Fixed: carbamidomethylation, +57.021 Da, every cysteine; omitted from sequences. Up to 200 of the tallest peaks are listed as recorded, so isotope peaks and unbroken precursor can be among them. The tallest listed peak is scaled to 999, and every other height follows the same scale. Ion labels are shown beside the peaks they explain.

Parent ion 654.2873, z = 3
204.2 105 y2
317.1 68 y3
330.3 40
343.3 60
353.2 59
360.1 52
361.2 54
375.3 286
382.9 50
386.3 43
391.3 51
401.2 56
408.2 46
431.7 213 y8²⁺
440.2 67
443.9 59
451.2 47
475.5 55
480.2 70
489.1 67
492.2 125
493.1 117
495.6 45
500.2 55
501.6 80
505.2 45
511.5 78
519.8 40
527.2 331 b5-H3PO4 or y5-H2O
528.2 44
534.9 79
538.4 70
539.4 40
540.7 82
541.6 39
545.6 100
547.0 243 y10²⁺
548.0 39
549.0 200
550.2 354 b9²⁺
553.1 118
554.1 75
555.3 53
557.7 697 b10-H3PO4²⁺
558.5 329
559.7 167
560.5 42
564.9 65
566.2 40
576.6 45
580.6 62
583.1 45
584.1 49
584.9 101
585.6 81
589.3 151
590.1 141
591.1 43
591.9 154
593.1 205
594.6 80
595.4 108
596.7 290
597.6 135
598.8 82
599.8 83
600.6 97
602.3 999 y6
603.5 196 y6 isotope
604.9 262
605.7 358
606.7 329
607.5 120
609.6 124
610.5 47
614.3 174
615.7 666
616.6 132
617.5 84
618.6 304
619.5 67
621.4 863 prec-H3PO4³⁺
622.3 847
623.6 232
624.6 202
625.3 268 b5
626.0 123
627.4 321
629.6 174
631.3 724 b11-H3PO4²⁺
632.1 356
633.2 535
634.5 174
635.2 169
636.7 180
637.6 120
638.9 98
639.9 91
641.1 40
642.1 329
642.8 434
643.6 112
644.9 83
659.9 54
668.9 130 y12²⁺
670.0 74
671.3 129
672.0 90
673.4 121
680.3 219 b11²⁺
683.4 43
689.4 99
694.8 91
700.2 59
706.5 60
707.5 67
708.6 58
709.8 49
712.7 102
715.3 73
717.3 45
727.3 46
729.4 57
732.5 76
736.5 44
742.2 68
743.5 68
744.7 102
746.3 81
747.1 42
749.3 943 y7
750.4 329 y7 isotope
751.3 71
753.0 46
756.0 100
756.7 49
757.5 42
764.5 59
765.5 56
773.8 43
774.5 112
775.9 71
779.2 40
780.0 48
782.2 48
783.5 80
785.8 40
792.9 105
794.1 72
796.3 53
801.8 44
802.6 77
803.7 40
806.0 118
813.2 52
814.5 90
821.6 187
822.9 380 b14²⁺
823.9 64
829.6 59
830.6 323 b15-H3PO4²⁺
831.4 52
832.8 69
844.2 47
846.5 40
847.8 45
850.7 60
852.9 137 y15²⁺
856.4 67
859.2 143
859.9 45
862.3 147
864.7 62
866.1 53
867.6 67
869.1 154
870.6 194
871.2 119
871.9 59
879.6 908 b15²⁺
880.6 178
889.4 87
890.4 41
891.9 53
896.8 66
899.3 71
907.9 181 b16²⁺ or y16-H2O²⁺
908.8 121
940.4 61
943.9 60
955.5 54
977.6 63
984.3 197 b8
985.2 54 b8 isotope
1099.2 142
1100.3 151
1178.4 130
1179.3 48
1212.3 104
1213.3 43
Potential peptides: {"KQNSS(ph)PFDDLM(ox)GNNLGK": "70%", "KQNS(ph)SPFDDLM(ox)GNNLGK": "30%"}
Too few site-determining ions to place the modification firmly.
Measured neutral mass: 1959.840 Da

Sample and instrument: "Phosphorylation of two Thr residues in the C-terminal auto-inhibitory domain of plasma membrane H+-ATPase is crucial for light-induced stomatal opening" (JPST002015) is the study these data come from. The sample material stems from Arabidopsis thaliana. Experimental condition: material: guard cell protoplasts; extract: phosphopeptides (HAMMOC enrichment). Digestion: trypsin. The experiment used LTQ Orbitrap as its mass spectrometer. Fragments were measured at unit resolution, so match them within 0.5 m/z.